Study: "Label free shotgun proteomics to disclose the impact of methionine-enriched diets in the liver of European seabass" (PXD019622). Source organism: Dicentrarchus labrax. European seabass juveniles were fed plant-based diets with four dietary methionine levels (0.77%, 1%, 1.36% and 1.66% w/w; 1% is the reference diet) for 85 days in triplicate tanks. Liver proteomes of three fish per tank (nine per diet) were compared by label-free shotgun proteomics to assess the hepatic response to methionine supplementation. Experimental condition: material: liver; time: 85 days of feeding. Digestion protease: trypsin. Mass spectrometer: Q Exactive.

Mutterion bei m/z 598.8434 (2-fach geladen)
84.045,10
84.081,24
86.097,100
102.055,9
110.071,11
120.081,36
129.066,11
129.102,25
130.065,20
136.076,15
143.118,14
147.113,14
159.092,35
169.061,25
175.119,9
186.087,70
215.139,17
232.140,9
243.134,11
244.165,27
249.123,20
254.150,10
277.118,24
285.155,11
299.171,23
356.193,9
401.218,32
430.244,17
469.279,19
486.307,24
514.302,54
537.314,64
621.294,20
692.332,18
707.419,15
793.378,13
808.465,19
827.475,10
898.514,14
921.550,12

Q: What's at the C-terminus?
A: Residue: lysine (K).

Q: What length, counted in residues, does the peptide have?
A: A total of 11 residues.

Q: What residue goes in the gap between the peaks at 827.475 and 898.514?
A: Gap 71.039: alanine (A), residue mass 71.037.

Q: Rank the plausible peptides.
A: GQIAVNALWPK - 99%

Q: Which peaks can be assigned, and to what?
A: 84.05 -> immonium Q-17; 84.08 -> immonium K-17; 86.10 -> immonium L/I; 129.10 -> y1-18; 147.11 -> y1; 159.09 -> immonium W; 169.06 -> b2-17; 186.09 -> b2; 244.17 -> y2; 285.16 -> int(AVN); 299.17 -> b3; 356.19 -> y6-17^2+; 430.24 -> y3; 469.28 -> b5; 827.48 -> y7; 898.51 -> y8

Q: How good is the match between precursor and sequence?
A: Computed m/z 598.8429, giving +0.8 ppm error.

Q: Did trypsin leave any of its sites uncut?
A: None present.

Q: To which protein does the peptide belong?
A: Hydroxysteroid dehydrogenase-like protein 2 (LOC127367653, A0A8P4KP60), residues 191 to 201 (shared; other genes: 6).

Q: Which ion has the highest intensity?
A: m/z 86.097 is labelled immonium L/I, which refers to the immonium ion of leucine or isoleucine.